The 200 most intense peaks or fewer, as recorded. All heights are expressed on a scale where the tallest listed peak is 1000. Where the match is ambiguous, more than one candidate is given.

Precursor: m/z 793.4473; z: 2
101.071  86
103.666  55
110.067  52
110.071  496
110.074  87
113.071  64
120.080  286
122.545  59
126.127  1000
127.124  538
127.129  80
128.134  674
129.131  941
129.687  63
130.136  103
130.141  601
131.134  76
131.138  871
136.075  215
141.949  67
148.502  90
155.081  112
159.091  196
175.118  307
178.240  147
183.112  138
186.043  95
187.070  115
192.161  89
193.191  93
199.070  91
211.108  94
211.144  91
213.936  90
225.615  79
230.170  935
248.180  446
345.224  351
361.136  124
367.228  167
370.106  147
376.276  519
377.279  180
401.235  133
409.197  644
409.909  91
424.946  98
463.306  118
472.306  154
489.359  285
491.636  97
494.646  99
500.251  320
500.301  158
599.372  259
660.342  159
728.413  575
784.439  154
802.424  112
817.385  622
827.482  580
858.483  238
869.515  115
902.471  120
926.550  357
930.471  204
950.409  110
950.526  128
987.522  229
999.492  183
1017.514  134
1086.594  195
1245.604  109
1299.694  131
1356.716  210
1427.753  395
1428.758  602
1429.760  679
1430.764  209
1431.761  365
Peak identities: tag reporter (126.127), tag reporter (127.124), tag reporter (127.129), tag reporter (128.134), tag reporter (129.131), tag reporter (130.136), tag reporter (130.141), tag reporter (131.134), tag reporter (131.138), imm(W) (159.091), y1 (175.118), intact tag (230.170), y3 (345.224), b3 (401.235), a4 (472.306), b4 (500.301), b5 (599.372), y5 (660.342), b6 (728.413), p-H2O++ (784.439), b7 (827.482), y7 (858.483), b8 (926.550), y8 (987.522), y9 (1086.594), y12 (1299.694)
Top candidate: [TMT6plex]-GGGVVEVVWEGLR [confident]
Modifications: a TMT 6/10/11-plex tag on the N-terminus
Calculated monoisotopic mass: 1584.8827 Da
Precursor error: -1.7 ppm
Share of listed intensity explained: 49%
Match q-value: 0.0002
Source protein: Paralemmin 3 (PALM3, A0ABI8ASW0)
Order not shown by the fragments: W9-E10, G11-L12

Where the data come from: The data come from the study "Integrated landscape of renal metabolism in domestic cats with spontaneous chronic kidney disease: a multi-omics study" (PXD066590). The sample derives from Felis catus. Digestion enzyme: trypsin. Instrument: Orbitrap Fusion Lumos.